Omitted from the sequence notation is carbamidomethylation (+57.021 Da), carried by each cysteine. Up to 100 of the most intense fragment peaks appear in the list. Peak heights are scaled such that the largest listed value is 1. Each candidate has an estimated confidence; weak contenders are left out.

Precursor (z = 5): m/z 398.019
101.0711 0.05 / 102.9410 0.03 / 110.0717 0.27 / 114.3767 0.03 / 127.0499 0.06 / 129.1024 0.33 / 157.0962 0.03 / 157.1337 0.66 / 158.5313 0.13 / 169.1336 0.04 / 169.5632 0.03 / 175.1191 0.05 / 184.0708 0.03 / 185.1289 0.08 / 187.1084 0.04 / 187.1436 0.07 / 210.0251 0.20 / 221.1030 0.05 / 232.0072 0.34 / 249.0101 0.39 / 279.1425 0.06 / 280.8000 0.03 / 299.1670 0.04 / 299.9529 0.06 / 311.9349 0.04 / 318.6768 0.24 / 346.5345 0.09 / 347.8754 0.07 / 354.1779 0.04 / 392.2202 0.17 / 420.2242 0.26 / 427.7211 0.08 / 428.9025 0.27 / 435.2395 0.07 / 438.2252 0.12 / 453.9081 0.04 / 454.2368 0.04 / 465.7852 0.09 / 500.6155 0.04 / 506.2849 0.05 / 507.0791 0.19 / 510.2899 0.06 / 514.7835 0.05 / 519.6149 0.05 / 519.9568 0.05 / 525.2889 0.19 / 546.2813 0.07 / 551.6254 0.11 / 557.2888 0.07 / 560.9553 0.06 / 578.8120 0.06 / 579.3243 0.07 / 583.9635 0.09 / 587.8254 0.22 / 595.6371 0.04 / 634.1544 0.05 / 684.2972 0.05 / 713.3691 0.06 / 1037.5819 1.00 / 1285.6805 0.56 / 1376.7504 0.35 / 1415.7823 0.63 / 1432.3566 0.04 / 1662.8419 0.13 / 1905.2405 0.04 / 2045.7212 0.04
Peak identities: 175.1191 [y1], 420.2242 [y4], 557.2888 [y5], 279.1425 [y5(2+)], 713.3691 [y7], 1037.5819 [y10], 346.5345 [y10(3+)], 587.8254 [y11(2+)], 392.2202 [y11(3+)], 1415.7823 [y13], 506.2849 [y14(3+)], 525.2889 [y15(3+)], 185.1289 [b2], 299.1670 [b3], 510.2899 [y10-H2O(2+)], 578.8120 [y11-H2O(2+)], 1285.6805 [y12-NH3], 157.1337 [a2], 129.1024 [GV-CO internal], 157.0962 [GV internal], 101.0711 [imm(Q)], 110.0717 [imm(H)]
Call: ALNNGTLQHPVKGVHTGSR 0.99
Intensity explained: 55%
Backbone bonds with an ion: 11 of 18
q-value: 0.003
Protein: Small ribosomal subunit protein uS5 (rpsE, P0A7W3)
Protein positions: 75-93
Taxon: Escherichia coli
Cleavage: one end was not made by the enzyme
Order not shown by the fragments: A1-L2, L7-Q8, P10-K12, G13-V14, T16-S18

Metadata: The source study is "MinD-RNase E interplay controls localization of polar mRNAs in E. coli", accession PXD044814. Sample source (organism): Escherichia coli. Experimental condition: strain: chi1488 (minicell-producing); material: minicells (cell poles); extract: anti-GFP pull-down of MS2-GFP-bound RNA, on-bead tryptic digest. The sample was digested using trypsin. Note that the instrument was Q Exactive Plus. Fragment m/z values are singly charged equivalents where a charge could be assigned, and as recorded otherwise.